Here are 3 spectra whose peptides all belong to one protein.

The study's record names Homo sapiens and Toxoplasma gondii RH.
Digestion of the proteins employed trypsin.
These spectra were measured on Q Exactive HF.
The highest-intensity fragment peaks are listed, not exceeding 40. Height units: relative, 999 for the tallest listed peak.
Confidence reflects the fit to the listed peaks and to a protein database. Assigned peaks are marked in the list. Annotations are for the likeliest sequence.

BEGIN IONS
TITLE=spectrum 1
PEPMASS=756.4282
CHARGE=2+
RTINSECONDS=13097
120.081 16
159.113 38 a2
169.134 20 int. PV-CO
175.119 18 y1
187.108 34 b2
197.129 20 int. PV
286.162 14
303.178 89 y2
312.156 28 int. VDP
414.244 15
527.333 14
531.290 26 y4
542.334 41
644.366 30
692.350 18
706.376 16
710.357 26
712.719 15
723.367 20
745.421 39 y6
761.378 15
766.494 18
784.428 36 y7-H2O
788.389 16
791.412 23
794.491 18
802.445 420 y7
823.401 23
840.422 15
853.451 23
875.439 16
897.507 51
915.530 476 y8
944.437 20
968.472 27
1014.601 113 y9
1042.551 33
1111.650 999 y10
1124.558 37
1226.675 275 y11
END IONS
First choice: SVVDPVLGTLLDQR - confident

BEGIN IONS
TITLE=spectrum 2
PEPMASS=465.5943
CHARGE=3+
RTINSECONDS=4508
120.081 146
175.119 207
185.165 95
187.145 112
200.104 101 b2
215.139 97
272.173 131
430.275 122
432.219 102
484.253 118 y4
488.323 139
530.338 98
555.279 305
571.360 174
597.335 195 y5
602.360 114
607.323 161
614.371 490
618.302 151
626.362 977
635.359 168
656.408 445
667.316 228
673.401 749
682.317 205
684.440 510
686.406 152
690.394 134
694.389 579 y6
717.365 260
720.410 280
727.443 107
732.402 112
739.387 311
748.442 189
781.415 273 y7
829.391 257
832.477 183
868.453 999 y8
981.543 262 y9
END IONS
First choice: AQLTISSPLEAHK - confident

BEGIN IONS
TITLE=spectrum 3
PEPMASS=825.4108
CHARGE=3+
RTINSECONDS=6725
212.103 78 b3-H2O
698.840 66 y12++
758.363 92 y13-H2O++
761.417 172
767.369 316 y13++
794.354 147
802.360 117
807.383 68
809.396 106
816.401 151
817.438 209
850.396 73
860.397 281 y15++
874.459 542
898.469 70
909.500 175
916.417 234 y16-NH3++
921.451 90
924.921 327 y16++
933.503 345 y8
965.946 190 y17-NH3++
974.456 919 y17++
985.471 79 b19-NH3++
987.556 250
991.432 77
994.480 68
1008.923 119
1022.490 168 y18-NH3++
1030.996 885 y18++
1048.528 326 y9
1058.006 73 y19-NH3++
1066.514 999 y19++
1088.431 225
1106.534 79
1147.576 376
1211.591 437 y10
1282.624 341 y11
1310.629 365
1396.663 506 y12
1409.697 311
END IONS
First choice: ASALAIVEADHNAYDESTKAEIR - confident

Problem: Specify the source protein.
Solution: Putative splicing factor 3b, subunit 3 (BN1205_024620, B9PGZ9, Toxoplasma gondii).

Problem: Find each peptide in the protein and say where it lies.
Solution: AQLTISSPLEAHK (150-162), SVVDPVLGTLLDQR (677-690), ASALAIVEADHNAYDESTKAEIR (814-836).

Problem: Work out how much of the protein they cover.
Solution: Of 1233 residues, they cover 50 (4%).